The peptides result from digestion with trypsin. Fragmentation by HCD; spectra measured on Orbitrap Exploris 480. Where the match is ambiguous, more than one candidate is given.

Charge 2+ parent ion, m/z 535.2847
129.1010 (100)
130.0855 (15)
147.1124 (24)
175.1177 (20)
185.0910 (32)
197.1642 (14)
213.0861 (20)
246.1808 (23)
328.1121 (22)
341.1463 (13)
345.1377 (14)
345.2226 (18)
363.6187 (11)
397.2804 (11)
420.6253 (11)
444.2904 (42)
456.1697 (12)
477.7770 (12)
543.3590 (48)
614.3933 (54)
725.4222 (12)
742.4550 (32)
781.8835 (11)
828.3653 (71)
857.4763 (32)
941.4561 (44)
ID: DPDQAVVAVR
P(correct): 99%
PTMs: none | Backbone bonds with an ion: 7 of 9 | Precursor neutral mass: 1068.555 Da
Assigned peaks: 175.1177 [y1+] | 185.0910 [a2+] | 213.0861 [b2+] | 328.1121 [b3+] | 341.1463 [int. PDQ] | 345.2226 [y3+] | 444.2904 [y4+] | 456.1697 [b4+] | 543.3590 [y5+] | 614.3933 [y6+] | 725.4222 [y7-NH3+] | 742.4550 [y7+] | 857.4763 [y8+]